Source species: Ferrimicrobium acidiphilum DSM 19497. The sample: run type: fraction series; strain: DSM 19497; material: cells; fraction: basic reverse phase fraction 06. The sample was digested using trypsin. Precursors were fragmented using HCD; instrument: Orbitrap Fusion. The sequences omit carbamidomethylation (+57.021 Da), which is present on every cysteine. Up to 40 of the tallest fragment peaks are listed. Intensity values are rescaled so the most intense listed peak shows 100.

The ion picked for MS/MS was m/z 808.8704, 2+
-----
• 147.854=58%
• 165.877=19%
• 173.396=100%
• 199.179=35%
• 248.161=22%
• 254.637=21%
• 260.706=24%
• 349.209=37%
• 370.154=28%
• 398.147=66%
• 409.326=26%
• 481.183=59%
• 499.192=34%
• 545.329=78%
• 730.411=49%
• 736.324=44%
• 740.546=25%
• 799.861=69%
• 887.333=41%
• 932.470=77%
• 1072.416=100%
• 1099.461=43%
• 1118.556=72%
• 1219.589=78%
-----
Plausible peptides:
1) HN(-17.03)YTWSDGQPVTTK (moderate, 70%)
Neutral mass: 1615.726 Da
Assigned peaks: 248.16 (y2); 349.21 (y3); 545.33 (y5); 730.41 (y7); 932.47 (y9); 1118.56 (y10); 1219.59 (y11); 398.15 (b3); 499.19 (b4); 887.33 (b7); 1072.42 (b9); 481.18 (b4-H2O); 370.15 (a3); 799.86 (precursor-H2O++)